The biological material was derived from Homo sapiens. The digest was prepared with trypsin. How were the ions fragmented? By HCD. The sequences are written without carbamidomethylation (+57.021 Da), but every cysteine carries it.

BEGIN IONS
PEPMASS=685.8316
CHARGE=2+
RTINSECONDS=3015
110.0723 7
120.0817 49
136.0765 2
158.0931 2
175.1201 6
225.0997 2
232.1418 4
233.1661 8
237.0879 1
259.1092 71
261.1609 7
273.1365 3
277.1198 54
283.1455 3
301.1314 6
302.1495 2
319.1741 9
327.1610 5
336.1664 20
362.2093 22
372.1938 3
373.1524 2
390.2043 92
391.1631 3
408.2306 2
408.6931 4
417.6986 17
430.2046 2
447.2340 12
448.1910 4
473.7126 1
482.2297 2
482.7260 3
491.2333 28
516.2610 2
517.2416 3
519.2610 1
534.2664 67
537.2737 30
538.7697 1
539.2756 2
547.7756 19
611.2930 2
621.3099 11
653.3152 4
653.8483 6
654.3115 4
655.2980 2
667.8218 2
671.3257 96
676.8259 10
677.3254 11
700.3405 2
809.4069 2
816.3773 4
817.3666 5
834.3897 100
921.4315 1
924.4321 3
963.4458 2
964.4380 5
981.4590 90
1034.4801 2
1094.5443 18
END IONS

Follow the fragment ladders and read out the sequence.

For precursor m/z 685.8316 and charge 2+: neutral mass 1369.649 Da.

y-ion series, C-terminus onward, starting at 19.018 (water plus a proton):
y1 175.1201: +156.1023 = R
y2 232.1418: +57.0217 = G
y3 319.1741: +87.0323 = S
y4 447.2340: +128.0599 = Q
y5 534.2664: +87.0324 = S
y6 671.3257: +137.0593 = H
y7 834.3897: +163.0640 = Y
y8 981.4590: +147.0693 = F
y9 1094.5443: +113.0853 = L/I
Remaining mass between the last y ion and MH+: 276.11 = a gap (could be E + F, in either order)

Take a proton (1.007) as the start and read the b series from the N-terminus:
b2 277.1198: +276.1125 = a gap (could be E + F, in either order)
b3 390.2043: +113.0845 = L/I
b4 537.2737: +147.0694 = F
b5 700.3405: +163.0668 = Y
b7 924.4321: +224.0916 = a gap (could be H + S, in either order)

Partial sequence: (276.1125 Da)LFYHSQSGR. I and L are not distinguished.

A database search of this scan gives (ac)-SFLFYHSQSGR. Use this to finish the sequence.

(ac)-SF weighs 276.111, for the gap of 276.1125.
The peptide's calculated mass is 1369.641 Da.

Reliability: secure
Explained peaks: [(175.1201, "y1+ +R"), (232.1418, "y2+ +G"), (319.1741, "y3+ +S"), (447.2340, "y4+ +Q"), (534.2664, "y5+ +S"), (671.3257, "y6+ +H"), (336.1664, "y6++"), (834.3897, "y7+ +Y"), (417.6986, "y7++"), (981.4590, "y8+ +F"), (491.2333, "y8++"), (1094.5443, "y9+ +L"), (547.7756, "y9++"), (621.3099, "y10++ +F"), (277.1198, "b2+ +(ac)-SF"), (390.2043, "b3+ +L"), (537.2737, "b4+ +F"), (700.3405, "b5+ +Y"), (924.4321, "b7+ +HS"), (158.0931, "y1-NH3+"), (302.1495, "y3-NH3+"), (430.2046, "y4-NH3+"), (517.2416, "y5-NH3+"), (653.3152, "y6-H2O+"), (327.1610, "y6-H2O++"), (816.3773, "y7-H2O+"), (817.3666, "y7-NH3+"), (408.6931, "y7-H2O++"), (963.4458, "y8-H2O+"), (964.4380, "y8-NH3+"), (482.2297, "y8-H2O++"), (538.7697, "y9-H2O++"), (259.1092, "b2-H2O+"), (372.1938, "b3-H2O+"), (519.2610, "b4-H2O+"), (1034.4801, "b8-H2O+"), (362.2093, "a3+"), (676.8259, "precursor-H2O++"), (677.3254, "precursor-NH3++"), (225.0997, "int. HS"), (233.1661, "int. FL-CO"), (261.1609, "int. FL"), (273.1365, "int. YH-CO"), (301.1314, "int. YH"), (408.2306, "int. FLF"), (110.0723, "imm. H"), (120.0817, "imm. F"), (136.0765, "imm. Y")]